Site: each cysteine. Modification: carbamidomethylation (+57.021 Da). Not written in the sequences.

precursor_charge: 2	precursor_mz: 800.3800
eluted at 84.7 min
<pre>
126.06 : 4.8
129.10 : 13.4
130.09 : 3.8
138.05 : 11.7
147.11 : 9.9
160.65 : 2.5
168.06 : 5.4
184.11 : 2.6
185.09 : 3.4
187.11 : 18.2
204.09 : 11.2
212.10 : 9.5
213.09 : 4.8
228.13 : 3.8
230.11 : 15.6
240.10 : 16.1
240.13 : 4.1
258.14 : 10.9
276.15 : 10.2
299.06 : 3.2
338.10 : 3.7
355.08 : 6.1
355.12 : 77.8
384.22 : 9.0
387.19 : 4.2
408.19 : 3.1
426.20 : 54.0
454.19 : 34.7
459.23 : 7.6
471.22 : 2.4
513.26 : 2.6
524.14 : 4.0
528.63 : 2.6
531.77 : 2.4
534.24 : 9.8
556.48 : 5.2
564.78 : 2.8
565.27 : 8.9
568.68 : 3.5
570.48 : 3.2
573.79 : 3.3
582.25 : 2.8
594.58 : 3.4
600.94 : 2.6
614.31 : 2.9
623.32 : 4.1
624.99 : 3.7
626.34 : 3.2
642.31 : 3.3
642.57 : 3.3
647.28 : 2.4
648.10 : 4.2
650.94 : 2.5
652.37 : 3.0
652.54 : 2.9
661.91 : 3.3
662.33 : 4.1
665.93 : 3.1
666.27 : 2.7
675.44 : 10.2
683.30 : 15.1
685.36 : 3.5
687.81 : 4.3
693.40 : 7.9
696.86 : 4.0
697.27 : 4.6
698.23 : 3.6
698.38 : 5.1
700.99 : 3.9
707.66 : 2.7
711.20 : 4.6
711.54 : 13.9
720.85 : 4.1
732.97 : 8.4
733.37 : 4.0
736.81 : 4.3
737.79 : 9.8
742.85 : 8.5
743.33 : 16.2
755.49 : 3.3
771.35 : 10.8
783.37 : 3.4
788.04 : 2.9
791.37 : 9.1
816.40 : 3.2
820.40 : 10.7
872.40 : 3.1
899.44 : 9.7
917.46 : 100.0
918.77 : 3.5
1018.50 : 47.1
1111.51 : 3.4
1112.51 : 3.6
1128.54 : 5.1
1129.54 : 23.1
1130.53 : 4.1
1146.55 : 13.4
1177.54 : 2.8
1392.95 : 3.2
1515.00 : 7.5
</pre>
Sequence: (pyro)-QQDVQTPSAKEEEK
Certainty: 99%
Modified residues: cyclisation to pyroglutamate on the N-terminus
Formula: C66H106N18O28
Monoisotopic mass: 1598.7424 Da
Precursor mass error: +1.9 ppm
Bond coverage: 11 of 13
Species: Homo sapiens
Measured neutral mass: 1598.745 Da
Residues the ladder does not order: Q1-Q2
Annotated peaks:
y8 917.46
b3 355.12
a4 426.20
y9 1018.50
b4 454.19
y10-NH3 1129.54
b2 240.10
int(QT) 230.11
b6 683.30
y1-H2O 129.10
y10 1146.55
y2-H2O 258.14
y7 820.40
y2 276.15
y1 147.11
y4 534.24
y8-H2O 899.44
a2 212.10
prec-H2O(2+) 791.37
int(PSAK) 384.22
y10-NH3(2+) 565.27
y8(2+) 459.23
y10-H2O 1128.54
y3-H2O 387.19
y11(2+) 623.32
y5 662.33
y6 733.37
int(VQ) 228.13
y1-NH3 130.09
b3-NH3 338.10
int(PS) 185.09
int(PSAKEE) 642.31
y10(2+) 573.79
y11-H2O(2+) 614.31
b5 582.25
y10-H2O(2+) 564.78
b11-H2O 1177.54
b6-NH3 666.27
int(PSAKE) 513.26
int(QDVQ) 471.22

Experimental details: The sample was sourced from Homo sapiens. Experimental condition: material: ejaculated spermatozoa. Proteolysis: trypsin. Fragmentation type: HCD.